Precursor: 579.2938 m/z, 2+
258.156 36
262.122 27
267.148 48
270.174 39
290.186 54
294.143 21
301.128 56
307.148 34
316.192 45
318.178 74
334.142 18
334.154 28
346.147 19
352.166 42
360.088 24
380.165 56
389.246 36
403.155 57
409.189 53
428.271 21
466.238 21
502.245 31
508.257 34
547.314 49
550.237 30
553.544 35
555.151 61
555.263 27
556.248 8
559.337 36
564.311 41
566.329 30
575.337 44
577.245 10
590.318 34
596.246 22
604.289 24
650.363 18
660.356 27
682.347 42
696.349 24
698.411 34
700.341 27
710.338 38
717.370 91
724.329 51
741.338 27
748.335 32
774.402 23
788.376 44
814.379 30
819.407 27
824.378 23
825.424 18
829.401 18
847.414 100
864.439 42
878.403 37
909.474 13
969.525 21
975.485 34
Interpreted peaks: 294.143 y(2) +FQ, 555.263 y(4) +NF, 741.338 y(5) +W, 318.178 b(3) +FGL, 717.370 b(6) +VWN, 864.439 b(7) +F, 700.341 b(6)-NH3, 847.414 b(7)-NH3, 290.186 a(3), 409.189 int(NFF)
Shortlist:
  FGLVWNFFQ (confidence 99%)
PTMs: none
Elemental formula: C60H76N12O12
Calculated monoisotopic mass: 1156.5706 Da
Error: +2.1 ppm
Matched intensity: 24%
Bond coverage: 5 of 8
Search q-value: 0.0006
Observed mass: 1156.573 Da
Residues the ladder does not order: F1-L3, F8-Q9

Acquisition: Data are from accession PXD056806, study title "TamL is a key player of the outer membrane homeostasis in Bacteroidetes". The biological material was derived from Flavobacterium johnsoniae. Conditions of this sample: medium: CYE medium. Protease: trypsin. Analysis was carried out on timsTOF Pro.